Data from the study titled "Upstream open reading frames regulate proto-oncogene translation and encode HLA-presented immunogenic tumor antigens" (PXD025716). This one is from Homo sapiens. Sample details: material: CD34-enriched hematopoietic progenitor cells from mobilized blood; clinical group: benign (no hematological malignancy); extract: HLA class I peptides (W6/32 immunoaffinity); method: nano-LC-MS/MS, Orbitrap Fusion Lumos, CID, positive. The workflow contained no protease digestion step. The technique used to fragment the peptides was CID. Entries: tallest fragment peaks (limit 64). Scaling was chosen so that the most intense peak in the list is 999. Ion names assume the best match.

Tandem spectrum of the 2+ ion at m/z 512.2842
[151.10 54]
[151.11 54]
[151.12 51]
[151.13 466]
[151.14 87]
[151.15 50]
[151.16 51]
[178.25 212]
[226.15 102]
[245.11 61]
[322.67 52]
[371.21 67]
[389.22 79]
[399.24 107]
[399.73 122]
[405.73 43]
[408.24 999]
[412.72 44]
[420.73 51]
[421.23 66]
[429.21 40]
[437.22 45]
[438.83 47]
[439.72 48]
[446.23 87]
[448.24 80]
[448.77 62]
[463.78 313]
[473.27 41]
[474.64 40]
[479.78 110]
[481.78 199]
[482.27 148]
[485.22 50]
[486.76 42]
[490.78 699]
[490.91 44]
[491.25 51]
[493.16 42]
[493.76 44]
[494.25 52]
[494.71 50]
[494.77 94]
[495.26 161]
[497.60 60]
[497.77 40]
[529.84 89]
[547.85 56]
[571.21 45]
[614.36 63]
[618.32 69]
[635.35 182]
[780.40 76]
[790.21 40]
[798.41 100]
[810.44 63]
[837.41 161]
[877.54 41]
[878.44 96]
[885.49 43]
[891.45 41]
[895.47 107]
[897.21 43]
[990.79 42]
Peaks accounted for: [(798.41, "y6"), (895.47, "y7"), (448.24, "y7^2"), (226.15, "b2"), (389.22, "b3"), (635.35, "b5"), (780.40, "y6-H2O"), (878.44, "y7-NH3"), (439.72, "y7-NH3^2"), (371.21, "b3-H2O"), (618.32, "b5-NH3")]
Candidate: KPYVFDRV
Conf.: strong, 90%
Other contenders: n/a
Modifications: none; Elemental formula: C49H74N12O12; Calculated monoisotopic mass: 1022.5549 Da; Share of listed intensity explained: 15%; Order not fixed by the main ion series: V4-F5, D6-V8